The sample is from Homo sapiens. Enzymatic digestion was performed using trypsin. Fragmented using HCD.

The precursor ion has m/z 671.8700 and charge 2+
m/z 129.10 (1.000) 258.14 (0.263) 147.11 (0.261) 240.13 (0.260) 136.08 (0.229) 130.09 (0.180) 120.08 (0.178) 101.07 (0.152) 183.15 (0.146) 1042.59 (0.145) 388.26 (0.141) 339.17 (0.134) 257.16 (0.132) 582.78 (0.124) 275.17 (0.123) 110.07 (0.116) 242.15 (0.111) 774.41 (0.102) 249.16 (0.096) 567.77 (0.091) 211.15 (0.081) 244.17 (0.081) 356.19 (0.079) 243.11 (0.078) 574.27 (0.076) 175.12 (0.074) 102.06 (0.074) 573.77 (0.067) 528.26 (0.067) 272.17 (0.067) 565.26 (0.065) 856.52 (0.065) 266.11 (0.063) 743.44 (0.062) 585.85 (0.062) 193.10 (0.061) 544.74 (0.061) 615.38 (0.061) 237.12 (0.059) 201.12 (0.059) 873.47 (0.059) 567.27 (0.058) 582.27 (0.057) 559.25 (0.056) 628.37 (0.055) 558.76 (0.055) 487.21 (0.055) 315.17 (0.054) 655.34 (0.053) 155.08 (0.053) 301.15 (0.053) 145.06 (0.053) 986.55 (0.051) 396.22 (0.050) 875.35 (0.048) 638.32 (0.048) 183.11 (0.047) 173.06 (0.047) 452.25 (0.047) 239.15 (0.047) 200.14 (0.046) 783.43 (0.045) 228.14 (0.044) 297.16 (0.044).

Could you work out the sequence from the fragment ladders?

With a charge of 2+, the precursor at m/z 671.8700 amounts to 1341.725 Da as a neutral molecule.

y ions read from the C-terminal end; the starting point is water plus a proton (19.018):
y1 147.11: +128.09 = K
y2 275.17: +128.06 = Q
y3 388.26: +113.09 = L/I
y5 615.38: +227.12 = a gap (could be A + R, or L/I + N, or Q + V, in either order)
y6 743.44: +128.06 = Q
y7 856.52: +113.08 = L/I
y? 1042.59: +186.07 = a gap (could be W, or A + D, or E + G, in either order)
What is left from the last y ion to MH+: 300.14 = a stretch that the mass alone does not identify

b series, reading in from the N-terminus, initial value a proton (1.007):
b? 173.06: +172.05 = a gap (could be D + G, in either order)
b? 301.15: +128.09 = K
b? 487.21: +186.06 = a gap (could be W, or A + D, or E + G, in either order)

What the steps support is (172.05 Da)K(186.06 Da)LQ(227.12 Da)LQK; they leave the rest open. Leu and Ile weigh the same, so both are written L.

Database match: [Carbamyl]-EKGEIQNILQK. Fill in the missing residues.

Gap 172.05 -> [Carbamyl]-E (172.048)
Gap 186.06 -> GE (186.064)
Gap 227.12 -> NI (227.127)
Its calculated mass is 1341.725 Da, and the precursor gives 1341.725.

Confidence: 99%
Assignments:
* 101.07 = imm Q
* 102.06 = imm E
* 129.10 = y1-H2O
* 130.09 = y1-NH3
* 145.06 = a1
* 147.11 = y1
* 173.06 = b1
* 257.16 = y2-H2O
* 258.14 = y2-NH3
* 275.17 = y2
* 297.16 = internal KGE-H2O
* 301.15 = b2
* 315.17 = internal KGE
* 356.19 = internal IQN
* 388.26 = y3
* 487.21 = b4
* 585.85 = y10^2
* 615.38 = y5
* 743.44 = y6
* 856.52 = y7
* 1042.59 = y9